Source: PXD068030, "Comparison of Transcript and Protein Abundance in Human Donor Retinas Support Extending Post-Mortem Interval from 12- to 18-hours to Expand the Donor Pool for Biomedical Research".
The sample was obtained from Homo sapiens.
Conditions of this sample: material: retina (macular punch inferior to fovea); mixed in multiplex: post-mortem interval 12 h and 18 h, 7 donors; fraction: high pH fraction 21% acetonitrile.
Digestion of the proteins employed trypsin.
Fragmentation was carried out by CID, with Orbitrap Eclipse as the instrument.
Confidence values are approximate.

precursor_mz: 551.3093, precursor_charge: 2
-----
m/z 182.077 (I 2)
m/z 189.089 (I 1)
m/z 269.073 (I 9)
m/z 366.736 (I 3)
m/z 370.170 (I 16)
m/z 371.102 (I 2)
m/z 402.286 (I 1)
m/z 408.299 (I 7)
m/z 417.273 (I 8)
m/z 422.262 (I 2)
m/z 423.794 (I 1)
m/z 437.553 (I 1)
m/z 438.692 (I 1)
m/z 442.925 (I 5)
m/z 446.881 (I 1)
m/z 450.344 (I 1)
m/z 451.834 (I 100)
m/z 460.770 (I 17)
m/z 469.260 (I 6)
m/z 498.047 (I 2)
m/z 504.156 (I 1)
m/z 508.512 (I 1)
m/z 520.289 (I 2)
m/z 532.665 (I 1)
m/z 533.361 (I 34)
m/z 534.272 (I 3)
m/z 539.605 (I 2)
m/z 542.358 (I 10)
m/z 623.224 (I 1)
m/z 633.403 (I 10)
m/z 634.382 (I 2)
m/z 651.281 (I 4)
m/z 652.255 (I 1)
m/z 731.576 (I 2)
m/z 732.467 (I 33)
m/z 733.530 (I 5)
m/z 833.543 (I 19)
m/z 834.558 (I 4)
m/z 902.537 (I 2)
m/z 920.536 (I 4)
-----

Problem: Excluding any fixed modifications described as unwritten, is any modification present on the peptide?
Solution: Yes, it bears a TMTpro tag on the N-terminus.

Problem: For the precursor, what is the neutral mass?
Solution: It is 1100.604 Da, since (m/z − 1.00728) × 2 gives that value.

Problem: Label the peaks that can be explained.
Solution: 182.077 (y1 +Y) | 370.170 (y3 +TS) | 520.289 (b2 +[TMTpro]-NT) | 633.403 (b3 +I) | 732.467 (b4 +V) | 833.543 (b5 +T) | 920.536 (b6 +S) | 902.537 (b6-H2O) | 834.558 (b5 M+1)

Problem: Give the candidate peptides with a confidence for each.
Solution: [TMTpro]-NTIVTSY
Confidence: 98%
Alternative assignments: none close